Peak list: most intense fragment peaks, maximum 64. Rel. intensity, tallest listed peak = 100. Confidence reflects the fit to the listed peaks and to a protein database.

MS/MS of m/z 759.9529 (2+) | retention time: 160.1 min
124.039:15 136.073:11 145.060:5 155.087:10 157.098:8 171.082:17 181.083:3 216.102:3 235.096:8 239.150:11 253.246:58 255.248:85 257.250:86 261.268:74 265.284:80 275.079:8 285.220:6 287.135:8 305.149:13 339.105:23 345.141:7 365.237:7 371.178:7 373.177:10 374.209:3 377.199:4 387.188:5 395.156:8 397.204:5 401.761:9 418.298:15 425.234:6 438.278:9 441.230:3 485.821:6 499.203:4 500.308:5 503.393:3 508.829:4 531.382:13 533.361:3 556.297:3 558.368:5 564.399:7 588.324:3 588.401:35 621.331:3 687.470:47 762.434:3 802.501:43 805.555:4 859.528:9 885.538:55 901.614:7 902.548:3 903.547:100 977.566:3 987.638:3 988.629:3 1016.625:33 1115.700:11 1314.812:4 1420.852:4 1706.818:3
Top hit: (tmtpro)-LLGVDTLVVTNA
Assignment confidence: 99%
Mass error: -5.1 ppm
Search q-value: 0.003
Observed mass: 1517.891 Da
Residues the ladder does not order: T10-A12
Marked peaks: b6 at 903.547, b6-H2O at 885.538, b4 at 687.470, b5 at 802.501, b3 at 588.401, b7 at 1016.625, b1 at 418.298, y3 at 305.149, b2 at 531.382, b8 at 1115.700, y3-H2O at 287.135, y4-NH3 at 387.188, a2 at 503.393, a7 at 988.629

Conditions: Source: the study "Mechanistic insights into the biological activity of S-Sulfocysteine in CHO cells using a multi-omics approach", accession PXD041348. Derived from Cricetulus griseus. The digest was prepared with trypsin. The mass spectrometer used for acquisition was timsTOF Pro.